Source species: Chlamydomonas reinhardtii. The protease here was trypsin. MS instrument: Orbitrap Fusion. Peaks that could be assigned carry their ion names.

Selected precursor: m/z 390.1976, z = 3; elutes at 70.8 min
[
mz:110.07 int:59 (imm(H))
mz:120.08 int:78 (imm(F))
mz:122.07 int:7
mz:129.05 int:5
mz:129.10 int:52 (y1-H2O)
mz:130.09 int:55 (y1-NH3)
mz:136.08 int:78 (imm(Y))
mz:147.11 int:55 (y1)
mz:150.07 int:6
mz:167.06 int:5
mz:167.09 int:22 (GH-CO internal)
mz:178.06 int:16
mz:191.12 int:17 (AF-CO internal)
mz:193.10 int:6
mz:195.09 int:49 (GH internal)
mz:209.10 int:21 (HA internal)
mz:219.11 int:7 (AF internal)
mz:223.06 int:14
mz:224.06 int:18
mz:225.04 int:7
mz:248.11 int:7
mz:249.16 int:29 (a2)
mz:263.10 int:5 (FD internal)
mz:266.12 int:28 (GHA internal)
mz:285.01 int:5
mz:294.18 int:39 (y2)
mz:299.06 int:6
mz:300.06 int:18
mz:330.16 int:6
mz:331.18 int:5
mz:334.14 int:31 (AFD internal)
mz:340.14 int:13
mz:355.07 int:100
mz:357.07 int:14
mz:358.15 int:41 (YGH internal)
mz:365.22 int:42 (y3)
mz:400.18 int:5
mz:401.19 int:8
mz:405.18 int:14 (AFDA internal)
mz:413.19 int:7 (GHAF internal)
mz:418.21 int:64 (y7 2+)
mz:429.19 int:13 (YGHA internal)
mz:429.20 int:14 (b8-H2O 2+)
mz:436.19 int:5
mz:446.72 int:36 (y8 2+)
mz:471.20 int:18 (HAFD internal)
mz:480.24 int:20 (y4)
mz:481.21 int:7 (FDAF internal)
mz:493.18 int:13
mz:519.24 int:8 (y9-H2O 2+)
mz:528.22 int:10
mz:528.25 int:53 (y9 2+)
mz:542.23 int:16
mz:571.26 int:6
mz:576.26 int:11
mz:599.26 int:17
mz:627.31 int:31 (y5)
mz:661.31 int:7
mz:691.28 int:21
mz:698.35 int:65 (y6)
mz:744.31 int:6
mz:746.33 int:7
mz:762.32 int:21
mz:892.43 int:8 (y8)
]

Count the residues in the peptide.
10 residues.

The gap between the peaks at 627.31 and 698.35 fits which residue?
Difference 71.04, in line with alanine (A) (residue mass 71.04).

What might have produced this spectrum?
LYGHAFDAFK
Conf.: 99%

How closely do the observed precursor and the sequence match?
Error in ppm: -0.3 (calculated m/z 390.1977).

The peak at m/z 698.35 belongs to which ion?
The peak at m/z 698.35 belongs to y6, i.e. the last 6 residues (AFDAFK), charge 1+.